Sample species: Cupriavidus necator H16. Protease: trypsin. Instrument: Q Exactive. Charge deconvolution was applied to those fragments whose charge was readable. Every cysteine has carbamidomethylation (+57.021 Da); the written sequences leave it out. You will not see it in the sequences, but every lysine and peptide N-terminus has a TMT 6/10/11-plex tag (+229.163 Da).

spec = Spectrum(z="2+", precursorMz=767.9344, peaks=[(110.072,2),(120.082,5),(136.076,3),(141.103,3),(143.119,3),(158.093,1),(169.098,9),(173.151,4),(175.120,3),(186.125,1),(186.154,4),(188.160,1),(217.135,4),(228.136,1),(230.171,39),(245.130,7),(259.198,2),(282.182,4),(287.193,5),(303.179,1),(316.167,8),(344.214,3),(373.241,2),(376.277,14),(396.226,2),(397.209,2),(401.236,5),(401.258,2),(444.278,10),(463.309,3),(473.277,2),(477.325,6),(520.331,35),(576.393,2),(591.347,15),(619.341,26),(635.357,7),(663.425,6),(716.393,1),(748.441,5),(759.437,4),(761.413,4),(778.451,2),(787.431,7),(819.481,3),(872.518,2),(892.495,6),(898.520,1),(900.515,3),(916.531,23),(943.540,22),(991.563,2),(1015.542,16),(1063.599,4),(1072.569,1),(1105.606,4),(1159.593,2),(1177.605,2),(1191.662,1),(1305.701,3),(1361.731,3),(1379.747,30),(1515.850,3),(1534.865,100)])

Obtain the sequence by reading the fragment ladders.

The 2+ precursor at m/z 767.9344 corresponds to a neutral mass of 1533.854 Da.

y ions in order from the C-terminus, measured from water plus a proton (19.018):
y1 376.277: +357.259 = K(+229.16)
y2 463.309: +87.032 = S
y3 520.331: +57.022 = G
y4 635.357: +115.026 = D
y5 748.441: +113.084 = L/I
y6 819.481: +71.040 = A
y7 916.531: +97.050 = P
y8 1063.599: +147.068 = F
y? 1191.662: +128.063 = a mass that would fit Q, or A + G
Remaining mass between the last y ion and MH+: 343.20 = perhaps N, or G + G, after taking off the terminal +229.16

b ions: N-terminus first, starting mass one proton (1.007):
b1 287.193: +286.186 = G with the terminal +229.16
b2 344.214: +57.021 = G
b3 401.236: +57.022 = G
b5 619.341: +218.105 = a mass that would fit A + F
b6 716.393: +97.052 = P
b7 787.431: +71.038 = A
b8 900.515: +113.084 = L/I
b9 1015.542: +115.027 = D
b10 1072.569: +57.027 = G
b11 1159.593: +87.024 = S
Last b -> MH+ - H2O (whole peptide): 357.26 = K(+229.16)

Joining the ladders at b 401.236 and y 1063.599: 71.03 = A

The matching peptide is GGGAFPALDGSK; 1533.856 Da is its calculated mass. The mass differences alone cannot distinguish L from I.

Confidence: 0.99
Ions assigned: 120.082 = immonium F; 230.171 = whole tag; 259.198 = a1; 282.182 = int PAL; 287.193 = b1; 316.167 = int AFP; 344.214 = b2; 373.241 = a3; 376.277 = y1; 397.209 = int PALD; 401.236 = b3; 463.309 = y2; 520.331 = y3; 591.347 = a5; 619.341 = b5; 635.357 = y4; 716.393 = b6; 748.441 = y5; 759.437 = a7; 787.431 = b7; 819.481 = y6; 872.518 = a8; 898.520 = y7-18; 900.515 = b8; 916.531 = y7; 1015.542 = b9; 1063.599 = y8; 1072.569 = b10; 1159.593 = b11; 1191.662 = y10; 1534.865 = parent